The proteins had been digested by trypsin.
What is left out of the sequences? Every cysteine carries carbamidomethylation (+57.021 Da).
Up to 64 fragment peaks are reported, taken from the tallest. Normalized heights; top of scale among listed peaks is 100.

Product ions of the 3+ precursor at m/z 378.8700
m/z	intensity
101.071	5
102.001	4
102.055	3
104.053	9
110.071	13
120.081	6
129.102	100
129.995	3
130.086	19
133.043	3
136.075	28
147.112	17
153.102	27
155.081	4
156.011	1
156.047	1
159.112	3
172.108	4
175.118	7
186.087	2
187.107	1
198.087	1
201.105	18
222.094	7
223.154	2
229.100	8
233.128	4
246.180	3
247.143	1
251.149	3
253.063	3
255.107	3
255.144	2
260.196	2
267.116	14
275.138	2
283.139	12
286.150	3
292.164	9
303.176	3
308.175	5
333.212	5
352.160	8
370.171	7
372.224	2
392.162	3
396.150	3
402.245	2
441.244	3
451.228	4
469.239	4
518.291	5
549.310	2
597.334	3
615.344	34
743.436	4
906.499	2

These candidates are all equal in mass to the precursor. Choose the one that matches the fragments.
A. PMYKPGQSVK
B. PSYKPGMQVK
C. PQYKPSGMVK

Best fit: A

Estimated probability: 0.99
Peak labels: 101.071 = immonium Q, 104.053 = immonium M, 129.102 = y1-H2O, 130.086 = y1-NH3, 136.075 = immonium Y, 147.112 = y1, 201.105 = a2, 229.100 = b2, 246.180 = y2, 283.139 = internal PGQ, 308.175 = y6^2, 333.212 = y3, 370.171 = internal PGQS, 372.224 = y7^2, 392.162 = b3, 469.239 = internal PGQSV, 518.291 = y5, 597.334 = y6-H2O, 615.344 = y6, 743.436 = y7, 906.499 = y8